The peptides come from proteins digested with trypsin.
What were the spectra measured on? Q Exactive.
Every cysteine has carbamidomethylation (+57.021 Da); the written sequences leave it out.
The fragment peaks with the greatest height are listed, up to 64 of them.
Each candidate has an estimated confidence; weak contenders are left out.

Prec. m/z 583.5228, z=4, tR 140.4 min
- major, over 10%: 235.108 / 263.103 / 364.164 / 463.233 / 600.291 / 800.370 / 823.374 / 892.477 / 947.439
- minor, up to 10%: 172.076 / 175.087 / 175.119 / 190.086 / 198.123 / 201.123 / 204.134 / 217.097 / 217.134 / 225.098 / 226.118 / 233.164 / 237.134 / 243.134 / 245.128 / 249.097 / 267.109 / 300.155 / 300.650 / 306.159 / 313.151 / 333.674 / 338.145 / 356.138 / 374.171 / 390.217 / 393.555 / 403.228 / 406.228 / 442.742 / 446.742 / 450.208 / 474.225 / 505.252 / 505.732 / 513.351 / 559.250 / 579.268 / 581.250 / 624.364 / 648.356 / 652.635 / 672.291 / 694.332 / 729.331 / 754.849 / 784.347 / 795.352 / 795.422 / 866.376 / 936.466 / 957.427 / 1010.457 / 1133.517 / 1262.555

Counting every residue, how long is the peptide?
The peptide is 19 residues long.

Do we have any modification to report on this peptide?
Modifications to report: none.

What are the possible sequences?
{"DFLPQSHMIEWFAEHVCGK": 0.99}

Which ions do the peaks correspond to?
198.12: int PQ-CO
204.13: y2
225.10: int SH
226.12: int PQ
235.11: a2
237.13: int HV
243.13: int IE
249.10: int EH-H2O
263.10: b2
267.11: int EH
300.65: y5++
313.15: int PQS
338.15: int AEH
356.14: int SHM
364.16: y3
374.17: int MIE
450.21: int PQSH
463.23: y4
474.23: y8++
579.27: prec-NH3++++
581.25: int PQSHM
600.29: y5
652.64: y16+++
694.33: int PQSHMI
729.33: y6
800.37: y7
947.44: y8
1133.52: y9
1262.56: y10

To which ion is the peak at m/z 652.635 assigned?
That peak, m/z 652.635, is y16+++: the last 16 residues (PQSHMIEWFAEHVCGK), charge 3+.

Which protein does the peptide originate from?
Lipase (lipf, A0A8P4GRT7), residues 242 to 260 (other genes whose proteins hold it: 1).

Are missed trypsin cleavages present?
It has none.

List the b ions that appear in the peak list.
b2.